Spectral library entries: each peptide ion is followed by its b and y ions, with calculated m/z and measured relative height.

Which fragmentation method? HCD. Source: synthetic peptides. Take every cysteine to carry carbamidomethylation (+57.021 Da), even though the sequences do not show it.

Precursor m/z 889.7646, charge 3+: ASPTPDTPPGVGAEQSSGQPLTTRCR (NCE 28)
1156.058;100 "y22++"
999.495;74 "y19++"
1050.019;42 "y20++"
950.968;29 "y18++"
1107.532;11 "y21++"
824.397;11 "y15++"
357.177;8 "b4+"
1206.582;8 "y23++"
902.442;4 "y17++"
1255.109;4 "y24++"
1148.558;3 "b13+"
873.931;2 "y16++"
695.846;2 "y12++"
670.304;2 "b7+"
159.076;2 "b2+"
795.886;1 "y14++"
921.431;1 "b10+"
452.245;1 "y7++"
256.129;1 "b3+"
760.368;1 "y13++"
175.119;1 "y1+"
631.817;1 "y11++"

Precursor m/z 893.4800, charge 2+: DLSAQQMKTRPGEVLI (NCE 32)
884.520;100 "y8+"
1143.655;86 "y10+"
229.118;82 "b2+"
1012.615;79 "y9+"
316.150;70 "b3+"
1271.714;65 "y11+"
779.424;63 "y14++"
827.933;48 "b15++"
627.371;46 "y6+"
835.967;43 "y15++"
735.909;42 "y13++"
771.391;42 "b14++"
783.472;41 "y7+"
721.856;41 "b13++"
1159.589;34 "b10+"
643.305;31 "b6+"
1399.773;25 "y12+"
515.246;25 "b5+"
700.390;24 "y12++"
245.186;21 "y2+"
387.187;21 "b4+"
1003.488;10 "b9+"
657.335;10 "b12++"
636.361;9 "y11++"
580.298;9 "b10++"
774.345;6 "b7+"
132.102;4 "y1+"

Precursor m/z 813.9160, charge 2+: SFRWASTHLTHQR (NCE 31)
175.119;100 "y1+"
391.209;67 "b3+"
1236.623;61 "y10+"
1050.544;56 "y9+"
1452.713;44 "b12+"
979.507;38 "y8+"
791.427;35 "y6+"
440.236;30 "y3+"
1086.548;30 "b9+"
726.860;30 "b12++"
735.357;28 "b6+"
541.284;28 "y4+"
618.815;25 "y10++"
303.178;19 "y2+"
892.475;18 "y7+"
594.301;18 "b10++"
1324.655;17 "b11+"
654.368;16 "y5+"
1187.596;14 "b10+"
235.108;14 "b2+"
836.405;14 "b7+"
662.831;11 "b11++"
973.464;10 "b8+"

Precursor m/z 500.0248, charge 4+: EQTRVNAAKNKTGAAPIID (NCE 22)
584.323;100 "b17+++"
134.045;32 "y1+"
622.018;20 "b18+++"
546.629;16 "b16+++"
247.129;12 "y2+"
875.982;12 "b17++"
514.278;4 "b15+++"
770.913;3 "b15++"
400.206;2 "b7++"
494.947;1 "y15+++"
435.725;1 "b8++"
580.664;1 "y17+++"
620.841;1 "b11++"
258.108;1 "b2+"
364.688;1 "b6++"

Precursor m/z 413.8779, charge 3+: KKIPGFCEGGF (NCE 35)
166.086;100 "y1+"
129.102;26 "b2++"
223.108;21 "y2+"
370.281;13 "b3+"
416.231;10 "b7++"
257.197;4 "b2+"
336.216;4 "b6++"
480.752;3 "b8++"
671.424;3 "b6+"
537.774;2 "b10++"
509.263;2 "b9++"
831.455;1 "b7+"
960.497;1 "b8+"
524.355;1 "b5+"
467.334;1 "b4+"
262.681;1 "b5++"

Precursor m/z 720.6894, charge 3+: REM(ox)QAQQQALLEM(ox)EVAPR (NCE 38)
760.341;100 "b6+"
272.172;97 "y2+"
632.282;95 "b5+"
343.209;90 "y3+"
561.245;72 "b4+"
442.277;56 "y4+"
175.119;55 "y1+"
544.251;49 "b9++"
888.399;44 "b7+"
316.645;41 "b5++"
847.398;41 "y7+"
571.320;40 "y5+"
444.703;35 "b7++"
960.482;34 "y8+"
508.733;33 "b8++"
1087.495;29 "b9+"
281.126;25 "b4++"
718.355;23 "y6+"
380.674;23 "b6++"
433.186;22 "b3+"
1073.566;16 "y9+"
1200.579;15 "b10+"
1016.458;11 "b8+"
1144.603;9 "y10+"
286.151;9 "b2+"
172.108;8 "y3++"
600.793;5 "b10++"
1313.663;5 "b11+"
1272.662;3 "y11+"

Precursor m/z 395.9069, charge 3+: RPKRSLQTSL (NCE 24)
527.809;100 "b9++"
484.293;34 "b8++"
132.102;25 "y1+"
433.770;17 "b7++"
219.134;12 "y2+"
320.182;1 "y3+"
369.740;1 "b6++"
466.780;1 "y8++"
254.161;1 "b2+"
269.682;1 "b4++"

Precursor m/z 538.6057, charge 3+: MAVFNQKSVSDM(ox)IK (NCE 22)
706.366;100 "y12++"
741.885;75 "y13++"
656.832;48 "y11++"
203.085;31 "b2+"
583.298;11 "y10++"
302.153;9 "b3+"
609.291;8 "y5+"
795.392;4 "y7+"
147.113;3 "y1+"
708.360;2 "y6+"
503.263;2 "b9++"
526.276;2 "y9++"
734.352;2 "b13++"
453.729;2 "b8++"
407.232;2 "y3+"
522.259;1 "y4+"
462.247;1 "y8++"
449.222;1 "b4+"
410.213;1 "b7++"
906.450;1 "b8+"
923.487;1 "y8+"
398.199;1 "y7++"
305.149;1 "y5++"

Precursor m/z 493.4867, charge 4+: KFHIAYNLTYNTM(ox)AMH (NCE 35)
156.077;100 "y1+"
437.732;24 "b7++"
413.230;18 "b3+"
358.154;16 "y3+"
494.274;15 "b8++"
287.117;13 "y2+"
874.457;13 "b7+"
505.190;9 "y4+"
526.314;9 "b4+"
597.351;8 "b5+"
544.798;8 "b9++"
606.237;8 "y5+"
720.280;6 "y6+"
760.414;6 "b6+"
303.622;5 "y5++"
299.179;4 "b5++"
987.541;3 "b8+"
263.660;2 "b4++"
1088.589;2 "b9+"
276.171;2 "b2+"
253.099;2 "y4++"

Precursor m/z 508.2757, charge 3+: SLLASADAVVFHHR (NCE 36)
596.305;100 "y4+"
695.374;100 "y5+"
201.123;83 "b2+"
794.442;45 "y6+"
449.237;36 "y3+"
175.119;34 "y1+"
865.479;34 "y7+"
312.178;32 "y2+"
980.506;32 "y8+"
569.791;22 "y10++"
605.310;19 "y11++"
314.207;15 "b3+"
1138.575;14 "y10+"
490.757;12 "y8++"
433.243;12 "y7++"
1051.543;12 "y9+"
526.275;10 "y9++"
397.725;9 "y6++"
348.190;8 "y5++"
661.852;5 "y12++"
298.656;4 "y4++"
225.122;4 "y3++"
1209.612;3 "y11+"

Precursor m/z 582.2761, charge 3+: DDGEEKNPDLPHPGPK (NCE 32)
632.352;100 "y6+"
398.240;87 "y4+"
316.679;37 "y6++"
788.306;31 "b7+"
1000.385;30 "b9+"
231.061;28 "b2+"
757.884;22 "y14++"
957.515;20 "y9+"
745.436;18 "y7+"
479.261;17 "y9++"
535.299;13 "y5+"
288.083;12 "b3+"
244.166;9 "y2+"
373.221;9 "y7++"
500.696;8 "b9++"
664.852;7 "y12++"
147.113;7 "y1+"
417.125;7 "b4+"
1071.558;7 "y10+"
301.187;7 "y3+"
268.153;6 "y5++"
536.283;6 "y10++"
600.330;5 "y11++"
546.168;5 "b5+"
1113.469;5 "b10+"
751.331;3 "b14++"
815.397;3 "y15++"
729.373;3 "y13++"

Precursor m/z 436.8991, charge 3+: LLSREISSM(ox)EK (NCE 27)
541.761;100 "y9++"
598.303;70 "y10++"
597.255;8 "y5+"
227.175;6 "b2+"
147.113;4 "y1+"
276.155;1 "y2+"
498.245;1 "y8++"
423.191;1 "y3+"
710.339;1 "y6+"
300.179;1 "b5++"
299.131;1 "y5++"
839.382;1 "y7+"
712.435;1 "b6+"